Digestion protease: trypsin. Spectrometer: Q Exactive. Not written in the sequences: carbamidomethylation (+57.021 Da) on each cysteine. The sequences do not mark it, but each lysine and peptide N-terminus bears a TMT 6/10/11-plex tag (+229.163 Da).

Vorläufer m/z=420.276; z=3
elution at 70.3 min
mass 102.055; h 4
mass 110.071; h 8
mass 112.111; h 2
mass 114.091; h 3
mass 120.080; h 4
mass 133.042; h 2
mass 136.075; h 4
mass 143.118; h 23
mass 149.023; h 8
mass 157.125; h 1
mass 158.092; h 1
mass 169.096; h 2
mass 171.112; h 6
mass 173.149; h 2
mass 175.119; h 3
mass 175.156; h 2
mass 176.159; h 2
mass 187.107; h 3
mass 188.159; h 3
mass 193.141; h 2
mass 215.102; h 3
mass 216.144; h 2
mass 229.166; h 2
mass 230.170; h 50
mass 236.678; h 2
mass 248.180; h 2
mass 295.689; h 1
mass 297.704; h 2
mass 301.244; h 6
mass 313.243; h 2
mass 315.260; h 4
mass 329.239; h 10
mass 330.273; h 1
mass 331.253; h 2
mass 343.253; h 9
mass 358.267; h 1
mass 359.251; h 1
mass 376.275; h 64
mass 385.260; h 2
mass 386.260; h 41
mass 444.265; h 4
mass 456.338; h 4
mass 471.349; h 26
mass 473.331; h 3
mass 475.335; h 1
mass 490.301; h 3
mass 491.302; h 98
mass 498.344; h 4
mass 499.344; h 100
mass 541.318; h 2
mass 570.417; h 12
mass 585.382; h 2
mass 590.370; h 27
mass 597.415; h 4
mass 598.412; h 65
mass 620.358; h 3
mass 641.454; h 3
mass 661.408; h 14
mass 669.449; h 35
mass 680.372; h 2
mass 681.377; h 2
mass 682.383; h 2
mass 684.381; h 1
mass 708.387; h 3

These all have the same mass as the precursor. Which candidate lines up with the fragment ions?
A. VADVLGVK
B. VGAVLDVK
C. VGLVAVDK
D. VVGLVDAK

C (VGLVAVDK).

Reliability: 99%
Fragment ions: y1 +K at 376.275; y2 +D at 491.302; y3 +V at 590.370; y3(2+) at 295.689; y4 +A at 661.408; b1 +V at 329.239; b2 +G at 386.260; b3 +L at 499.344; b4 +V at 598.412; b5 +A at 669.449; y1-17 at 359.251; a1 at 301.244; a2 at 358.267; a3 at 471.349; a4 at 570.417; a5 at 641.454; internal-GL-28 at 143.118; internal-GL at 171.112; internal-VD-28 at 187.107; internal-VD at 215.102; tag ion at 230.170